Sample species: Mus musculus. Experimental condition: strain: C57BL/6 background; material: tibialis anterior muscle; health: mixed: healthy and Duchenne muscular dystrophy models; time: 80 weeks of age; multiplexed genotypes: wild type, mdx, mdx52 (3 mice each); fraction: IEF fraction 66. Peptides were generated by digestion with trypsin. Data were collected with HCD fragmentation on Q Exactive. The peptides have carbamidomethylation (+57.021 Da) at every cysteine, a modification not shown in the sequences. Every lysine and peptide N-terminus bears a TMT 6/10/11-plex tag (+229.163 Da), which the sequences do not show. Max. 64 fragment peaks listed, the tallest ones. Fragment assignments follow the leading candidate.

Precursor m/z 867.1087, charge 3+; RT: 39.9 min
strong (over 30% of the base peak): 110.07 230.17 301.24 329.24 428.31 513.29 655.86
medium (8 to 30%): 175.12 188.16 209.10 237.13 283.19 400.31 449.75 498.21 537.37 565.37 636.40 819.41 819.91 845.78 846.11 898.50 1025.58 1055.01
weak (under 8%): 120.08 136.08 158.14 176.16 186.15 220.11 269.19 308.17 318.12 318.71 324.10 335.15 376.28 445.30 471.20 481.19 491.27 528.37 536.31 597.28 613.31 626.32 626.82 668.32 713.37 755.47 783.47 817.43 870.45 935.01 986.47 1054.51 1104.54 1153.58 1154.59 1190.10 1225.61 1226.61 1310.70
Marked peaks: y1 at 175.12, y2 at 335.15, y3 at 498.21, y4 at 597.28, y5 at 668.32, y6 at 1025.58, y6++ at 513.29, y9 at 1310.70, y9++ at 655.86, y10++ at 713.37, b1 at 329.24, b2 at 428.31, b3 at 565.37, b3++ at 283.19, b4 at 636.40, b4++ at 318.71, b5 at 783.47, b6 at 898.50, b6++ at 449.75, y2-NH3 at 318.12, y3-NH3 at 481.19, b9-CH4SO at 1225.61, a1 at 301.24, a2 at 400.31, a3 at 537.37, a5 at 755.47, precursor-CH4SO+++ at 845.78, internal HA at 209.10, internal VH at 237.13, internal VHA at 308.17, internal YC at 324.10, internal HAFD at 471.20, internal KAV at 528.37, Imm-H at 110.07, Imm-F at 120.08, Imm-Y at 136.08, intact tag at 230.17, precursor-CH4SO+++ isotope at 846.11, b9-CH4SO isotope at 1226.61
Proposed peptide: VVHAFDM(ox)EDLGDKAVYCR
Conf.: 0.99
Modifications: oxidation on M7 | Chemical formula: C108[13C]8H181N27[15N]2O34S2 | Theoretical neutral mass: 2598.2976 Da | Mass error: +2.6 ppm | Intensity explained: 82% | Backbone bonds with an ion: 14 of 17 | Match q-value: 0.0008 | Neutral mass: 2598.304 Da